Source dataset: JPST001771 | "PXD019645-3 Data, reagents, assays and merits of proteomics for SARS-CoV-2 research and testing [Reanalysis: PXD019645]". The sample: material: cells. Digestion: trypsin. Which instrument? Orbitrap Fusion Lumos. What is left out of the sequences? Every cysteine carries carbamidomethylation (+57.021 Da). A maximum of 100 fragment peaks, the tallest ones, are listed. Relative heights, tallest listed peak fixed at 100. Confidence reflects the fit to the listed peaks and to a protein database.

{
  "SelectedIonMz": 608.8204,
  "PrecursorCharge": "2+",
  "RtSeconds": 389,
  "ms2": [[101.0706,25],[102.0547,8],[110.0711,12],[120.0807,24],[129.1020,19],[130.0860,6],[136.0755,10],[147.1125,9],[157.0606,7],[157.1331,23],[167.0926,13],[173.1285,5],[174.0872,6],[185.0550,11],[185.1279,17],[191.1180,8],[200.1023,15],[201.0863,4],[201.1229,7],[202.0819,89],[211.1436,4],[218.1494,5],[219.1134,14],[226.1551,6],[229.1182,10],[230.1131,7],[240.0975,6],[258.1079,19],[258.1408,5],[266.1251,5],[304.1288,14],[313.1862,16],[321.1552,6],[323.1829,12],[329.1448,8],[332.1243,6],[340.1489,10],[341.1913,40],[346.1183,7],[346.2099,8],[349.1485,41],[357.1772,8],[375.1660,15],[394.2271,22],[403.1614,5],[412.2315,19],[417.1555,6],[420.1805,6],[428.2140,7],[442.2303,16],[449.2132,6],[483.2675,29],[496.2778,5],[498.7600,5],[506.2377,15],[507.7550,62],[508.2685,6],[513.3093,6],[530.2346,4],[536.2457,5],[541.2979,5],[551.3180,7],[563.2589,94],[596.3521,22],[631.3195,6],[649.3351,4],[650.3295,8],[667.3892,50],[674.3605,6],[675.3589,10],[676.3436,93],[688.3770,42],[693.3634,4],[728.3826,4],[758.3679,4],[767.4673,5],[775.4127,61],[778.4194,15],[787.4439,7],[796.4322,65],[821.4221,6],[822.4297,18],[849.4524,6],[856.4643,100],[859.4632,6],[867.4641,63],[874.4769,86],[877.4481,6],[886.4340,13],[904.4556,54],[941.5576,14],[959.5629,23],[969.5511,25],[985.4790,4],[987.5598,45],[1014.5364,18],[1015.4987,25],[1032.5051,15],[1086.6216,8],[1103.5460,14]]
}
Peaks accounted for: 147.1125 y1 +K, 218.1494 y2 +A, 346.2099 y3 +Q, 506.2377 y4 +C, 563.2589 y5 +G, 676.3436 y6 +L, 775.4127 y7 +V, 904.4556 y8 +E, 1032.5051 y9 +Q, 1103.5460 y10 +A, 185.1279 b2 +LA, 313.1862 b3 +Q, 442.2303 b4 +E, 541.2979 b5 +V, 129.1020 y1-H2O, 130.0860 y1-NH3, 201.1229 y2-NH3, 507.7550 y9-H2O(2+), 157.1331 a2, 329.1448 int AQE, 346.1183 int GCQ, 357.1772 int QEV, 417.1555 int GCQA, 428.2140 int AQEV, 101.0706 Imm-Q, 102.0547 Imm-E
Best candidate: LAQEVLGCQAK, probability 99%
Mods: only the fixed ones; Precursor mass error: -1.6 ppm; Matched intensity: 32%; Bond coverage: 10 of 10; Order not shown by the fragments: none